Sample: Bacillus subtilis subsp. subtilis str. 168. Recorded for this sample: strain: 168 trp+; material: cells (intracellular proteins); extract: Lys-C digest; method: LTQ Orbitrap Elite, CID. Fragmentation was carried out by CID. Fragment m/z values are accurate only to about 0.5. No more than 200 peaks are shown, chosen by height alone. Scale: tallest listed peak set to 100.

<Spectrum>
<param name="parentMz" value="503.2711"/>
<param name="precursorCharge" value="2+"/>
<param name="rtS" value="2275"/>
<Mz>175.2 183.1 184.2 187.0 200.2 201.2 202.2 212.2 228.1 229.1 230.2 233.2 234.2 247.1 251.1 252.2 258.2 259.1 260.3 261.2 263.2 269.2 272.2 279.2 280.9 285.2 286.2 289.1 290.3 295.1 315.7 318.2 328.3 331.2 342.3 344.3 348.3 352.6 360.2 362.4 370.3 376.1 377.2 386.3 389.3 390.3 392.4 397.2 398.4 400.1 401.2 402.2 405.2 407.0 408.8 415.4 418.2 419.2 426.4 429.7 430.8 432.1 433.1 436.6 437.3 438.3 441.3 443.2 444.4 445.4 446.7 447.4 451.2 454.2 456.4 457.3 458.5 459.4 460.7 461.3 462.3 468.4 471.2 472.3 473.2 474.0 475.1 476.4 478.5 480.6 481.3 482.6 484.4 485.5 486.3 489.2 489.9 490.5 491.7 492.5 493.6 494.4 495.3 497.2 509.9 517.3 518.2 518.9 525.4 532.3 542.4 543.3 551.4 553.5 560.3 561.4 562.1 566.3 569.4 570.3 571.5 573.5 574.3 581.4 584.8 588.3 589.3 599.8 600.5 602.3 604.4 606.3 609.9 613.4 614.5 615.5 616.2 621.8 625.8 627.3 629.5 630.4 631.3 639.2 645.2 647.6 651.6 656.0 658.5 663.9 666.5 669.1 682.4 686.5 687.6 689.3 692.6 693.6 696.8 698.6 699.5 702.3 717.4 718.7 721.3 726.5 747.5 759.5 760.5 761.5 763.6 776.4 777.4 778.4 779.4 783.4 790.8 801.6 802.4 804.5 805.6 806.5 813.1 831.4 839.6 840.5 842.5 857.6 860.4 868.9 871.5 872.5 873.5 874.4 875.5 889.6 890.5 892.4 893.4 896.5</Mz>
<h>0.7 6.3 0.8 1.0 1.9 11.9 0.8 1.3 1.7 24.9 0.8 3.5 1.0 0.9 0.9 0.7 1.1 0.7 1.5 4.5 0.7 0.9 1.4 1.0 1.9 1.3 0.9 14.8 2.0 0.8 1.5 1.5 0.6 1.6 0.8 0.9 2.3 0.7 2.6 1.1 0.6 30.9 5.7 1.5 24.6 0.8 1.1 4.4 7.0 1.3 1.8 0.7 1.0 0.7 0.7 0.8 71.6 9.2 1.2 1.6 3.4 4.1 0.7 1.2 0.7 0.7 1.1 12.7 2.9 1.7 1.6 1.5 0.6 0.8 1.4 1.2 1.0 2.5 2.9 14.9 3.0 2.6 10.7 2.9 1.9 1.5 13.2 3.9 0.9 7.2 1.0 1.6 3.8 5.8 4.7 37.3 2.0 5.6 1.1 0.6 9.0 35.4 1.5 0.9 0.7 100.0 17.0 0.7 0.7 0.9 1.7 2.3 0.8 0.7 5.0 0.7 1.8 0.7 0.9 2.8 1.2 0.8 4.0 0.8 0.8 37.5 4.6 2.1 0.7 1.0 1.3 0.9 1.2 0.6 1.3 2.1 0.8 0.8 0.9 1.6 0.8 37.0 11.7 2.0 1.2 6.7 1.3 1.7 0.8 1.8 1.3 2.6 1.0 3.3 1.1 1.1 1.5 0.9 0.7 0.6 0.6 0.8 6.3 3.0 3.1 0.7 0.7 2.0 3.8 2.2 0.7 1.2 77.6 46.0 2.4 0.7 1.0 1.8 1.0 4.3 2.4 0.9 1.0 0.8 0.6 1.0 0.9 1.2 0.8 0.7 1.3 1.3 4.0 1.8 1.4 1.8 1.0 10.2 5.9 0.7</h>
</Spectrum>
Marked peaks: 201.2 is a2, 229.1 is b2, 289.1 is y2, 376.1 is b3, 377.2 is b3 isotope, 389.3 is y6^2, 418.2 is y3, 419.2 is y3 isotope, 461.3 is a4, 471.2 is b4-H2O, 472.3 is b4-H2O isotope, 489.2 is b4, 494.4 is prec-H2O^2, 517.3 is y4, 518.2 is y4 isotope, 560.3 is a5, 570.3 is b5-H2O, 571.5 is b5-H2O isotope, 588.3 is b5, 589.3 is b5 isotope, 630.4 is y5, 631.3 is y5 isotope, 717.4 is b6, 777.4 is y6, 778.4 is y6 isotope, 892.4 is y7, 893.4 is y7 isotope
Best match: IDFLVENR
Probability: 0.99
Other possibilities: nothing close
Chemical formula: C45H72N12O14
Calculated mass: 1004.5291 Da
Mass error: -1.4 ppm
Matched intensity: 68%
Cleavages seen: 6 of 7
Organism: Bacillus subtilis
Observed mass: 1004.528 Da
Cleavage: one end was not made by the enzyme